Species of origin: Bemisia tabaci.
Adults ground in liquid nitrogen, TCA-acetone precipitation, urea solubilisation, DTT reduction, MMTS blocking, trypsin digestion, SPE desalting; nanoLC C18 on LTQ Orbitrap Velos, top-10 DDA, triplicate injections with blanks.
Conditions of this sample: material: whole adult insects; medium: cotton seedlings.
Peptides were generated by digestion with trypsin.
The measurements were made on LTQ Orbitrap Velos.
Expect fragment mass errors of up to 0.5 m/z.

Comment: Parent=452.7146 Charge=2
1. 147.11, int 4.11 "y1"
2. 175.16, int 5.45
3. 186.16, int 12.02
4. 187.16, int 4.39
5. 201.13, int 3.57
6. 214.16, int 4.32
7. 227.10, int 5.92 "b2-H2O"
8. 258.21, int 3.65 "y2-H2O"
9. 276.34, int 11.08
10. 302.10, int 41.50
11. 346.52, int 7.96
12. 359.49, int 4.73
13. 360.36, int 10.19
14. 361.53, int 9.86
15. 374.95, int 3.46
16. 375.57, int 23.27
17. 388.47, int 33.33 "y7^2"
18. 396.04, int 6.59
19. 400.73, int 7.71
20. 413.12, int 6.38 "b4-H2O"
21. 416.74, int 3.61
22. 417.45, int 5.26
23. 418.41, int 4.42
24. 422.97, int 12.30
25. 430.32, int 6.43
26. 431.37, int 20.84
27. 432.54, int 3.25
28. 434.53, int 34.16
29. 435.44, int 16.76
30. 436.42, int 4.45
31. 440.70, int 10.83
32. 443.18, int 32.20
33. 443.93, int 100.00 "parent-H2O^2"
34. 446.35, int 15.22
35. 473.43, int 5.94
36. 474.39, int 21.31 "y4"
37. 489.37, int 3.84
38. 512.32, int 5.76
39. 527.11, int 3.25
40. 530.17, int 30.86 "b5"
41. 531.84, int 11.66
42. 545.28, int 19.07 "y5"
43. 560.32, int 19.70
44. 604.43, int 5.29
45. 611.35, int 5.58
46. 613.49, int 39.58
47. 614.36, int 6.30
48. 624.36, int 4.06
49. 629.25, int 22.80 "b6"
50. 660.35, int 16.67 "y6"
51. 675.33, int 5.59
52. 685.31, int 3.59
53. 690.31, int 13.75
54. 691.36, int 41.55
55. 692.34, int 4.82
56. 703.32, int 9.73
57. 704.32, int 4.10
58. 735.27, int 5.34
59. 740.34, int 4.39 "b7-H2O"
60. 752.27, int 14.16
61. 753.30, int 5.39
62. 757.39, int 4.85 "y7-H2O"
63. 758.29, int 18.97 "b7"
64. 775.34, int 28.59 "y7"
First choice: (ac)-SDDAVVEK
Confidence: 0.99
Competing matches: none in contention
Mods: acetylation on the N-terminus
Molecular formula: C37H61N9O17
Calculated monoisotopic mass: 903.4185 Da
Backbone bonds with an ion: 7 of 7
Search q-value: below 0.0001